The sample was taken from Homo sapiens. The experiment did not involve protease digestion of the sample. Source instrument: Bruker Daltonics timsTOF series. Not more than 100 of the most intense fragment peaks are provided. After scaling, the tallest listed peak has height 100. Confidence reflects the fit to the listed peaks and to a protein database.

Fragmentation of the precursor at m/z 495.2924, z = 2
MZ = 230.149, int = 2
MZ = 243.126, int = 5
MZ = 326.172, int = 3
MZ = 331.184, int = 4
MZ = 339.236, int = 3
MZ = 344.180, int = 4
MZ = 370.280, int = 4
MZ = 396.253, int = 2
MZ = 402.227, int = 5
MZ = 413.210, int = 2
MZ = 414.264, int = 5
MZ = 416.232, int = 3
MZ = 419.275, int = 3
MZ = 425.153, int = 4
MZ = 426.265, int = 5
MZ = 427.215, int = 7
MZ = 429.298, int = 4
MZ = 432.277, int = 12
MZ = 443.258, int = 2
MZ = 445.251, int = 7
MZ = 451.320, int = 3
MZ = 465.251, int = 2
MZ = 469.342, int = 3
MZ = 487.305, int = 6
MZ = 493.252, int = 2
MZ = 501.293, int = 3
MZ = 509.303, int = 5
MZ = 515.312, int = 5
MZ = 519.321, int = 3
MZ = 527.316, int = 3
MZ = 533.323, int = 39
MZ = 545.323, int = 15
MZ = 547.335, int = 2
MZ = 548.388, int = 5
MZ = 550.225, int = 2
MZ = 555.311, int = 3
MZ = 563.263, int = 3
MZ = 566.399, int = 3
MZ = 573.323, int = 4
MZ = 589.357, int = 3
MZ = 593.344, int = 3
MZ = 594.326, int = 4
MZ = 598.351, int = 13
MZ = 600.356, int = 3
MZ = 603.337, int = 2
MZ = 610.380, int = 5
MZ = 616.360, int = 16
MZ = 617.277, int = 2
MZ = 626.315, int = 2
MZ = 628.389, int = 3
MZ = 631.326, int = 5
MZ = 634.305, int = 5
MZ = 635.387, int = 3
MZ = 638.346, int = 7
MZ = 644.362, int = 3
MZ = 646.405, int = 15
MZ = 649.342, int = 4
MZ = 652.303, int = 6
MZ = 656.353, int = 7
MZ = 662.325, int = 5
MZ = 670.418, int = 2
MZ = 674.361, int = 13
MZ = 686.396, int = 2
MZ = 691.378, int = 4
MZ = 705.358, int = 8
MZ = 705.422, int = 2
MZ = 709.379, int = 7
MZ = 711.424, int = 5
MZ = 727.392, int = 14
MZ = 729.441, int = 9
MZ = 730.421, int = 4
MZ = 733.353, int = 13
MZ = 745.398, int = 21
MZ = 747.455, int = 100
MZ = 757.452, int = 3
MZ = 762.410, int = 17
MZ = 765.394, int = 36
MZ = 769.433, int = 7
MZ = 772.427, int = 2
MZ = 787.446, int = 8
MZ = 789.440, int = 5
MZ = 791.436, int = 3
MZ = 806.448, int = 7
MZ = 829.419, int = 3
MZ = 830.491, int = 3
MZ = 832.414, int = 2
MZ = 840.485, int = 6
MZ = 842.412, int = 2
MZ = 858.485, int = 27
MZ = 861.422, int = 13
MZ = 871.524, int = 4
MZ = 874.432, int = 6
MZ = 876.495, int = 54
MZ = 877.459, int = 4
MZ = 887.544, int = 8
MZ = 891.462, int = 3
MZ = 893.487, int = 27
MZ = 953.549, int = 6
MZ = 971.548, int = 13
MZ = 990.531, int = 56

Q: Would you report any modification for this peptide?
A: No, none to report.

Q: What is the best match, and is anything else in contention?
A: IETLTKTAL, probability 0.99

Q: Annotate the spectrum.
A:
| m/z | ion |
|---|---|
| 326.17 | b3-H2O |
| 344.18 | b3 |
| 402.23 | int(TKTA) |
| 414.26 | y4-H2O |
| 432.28 | y4 |
| 515.31 | y5-H2O |
| 533.32 | y5 |
| 628.39 | y6-H2O |
| 646.41 | y6 |
| 686.40 | b6 |
| 729.44 | y7-H2O |
| 730.42 | y7-NH3 |
| 747.46 | y7 |
| 769.43 | b7-H2O |
| 787.45 | b7 |
| 830.49 | a8 |
| 858.49 | b8 |
| 876.50 | y8 |

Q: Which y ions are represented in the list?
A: y4, y5, y6, y7 and y8.